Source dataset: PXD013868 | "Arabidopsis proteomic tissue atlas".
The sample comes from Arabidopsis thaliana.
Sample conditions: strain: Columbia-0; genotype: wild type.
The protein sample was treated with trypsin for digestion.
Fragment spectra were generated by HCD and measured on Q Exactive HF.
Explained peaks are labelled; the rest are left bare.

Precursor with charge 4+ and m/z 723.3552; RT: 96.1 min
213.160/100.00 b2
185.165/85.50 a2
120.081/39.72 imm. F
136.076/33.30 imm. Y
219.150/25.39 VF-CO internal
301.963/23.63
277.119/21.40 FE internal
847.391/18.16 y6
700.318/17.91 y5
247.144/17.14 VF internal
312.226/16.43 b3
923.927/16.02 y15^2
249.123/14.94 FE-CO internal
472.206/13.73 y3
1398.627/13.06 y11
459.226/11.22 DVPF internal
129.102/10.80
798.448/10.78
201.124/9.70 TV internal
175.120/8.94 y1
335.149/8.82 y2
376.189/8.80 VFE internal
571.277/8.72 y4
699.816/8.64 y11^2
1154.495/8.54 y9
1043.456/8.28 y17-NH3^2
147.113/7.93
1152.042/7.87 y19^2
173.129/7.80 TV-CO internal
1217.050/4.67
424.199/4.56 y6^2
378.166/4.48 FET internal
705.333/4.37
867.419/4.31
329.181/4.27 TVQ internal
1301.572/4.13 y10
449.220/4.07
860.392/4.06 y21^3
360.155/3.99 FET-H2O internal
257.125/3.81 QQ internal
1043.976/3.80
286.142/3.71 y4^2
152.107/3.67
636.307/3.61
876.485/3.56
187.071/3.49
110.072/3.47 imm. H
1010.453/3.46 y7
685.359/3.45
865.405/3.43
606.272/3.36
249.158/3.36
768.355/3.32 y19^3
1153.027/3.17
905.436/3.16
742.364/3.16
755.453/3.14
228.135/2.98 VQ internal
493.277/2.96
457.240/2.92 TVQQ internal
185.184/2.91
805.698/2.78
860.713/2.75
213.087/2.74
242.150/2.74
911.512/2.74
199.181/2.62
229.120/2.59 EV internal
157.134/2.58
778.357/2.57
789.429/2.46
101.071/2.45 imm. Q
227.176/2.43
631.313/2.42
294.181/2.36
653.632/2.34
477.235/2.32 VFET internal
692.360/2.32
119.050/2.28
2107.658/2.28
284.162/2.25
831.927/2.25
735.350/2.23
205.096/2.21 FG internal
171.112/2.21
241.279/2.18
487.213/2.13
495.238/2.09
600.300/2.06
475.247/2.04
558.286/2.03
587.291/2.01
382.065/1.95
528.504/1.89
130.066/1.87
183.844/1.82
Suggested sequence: VLVFETVQQPHDVPFGSYFEVHC(cam)R (99%)
Modified residues: carbamidomethylation on C23
Formula: C133H192N34O37S
Share of listed intensity explained: 75%
Bond coverage: 14 of 23
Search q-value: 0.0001
Organism: Arabidopsis thaliana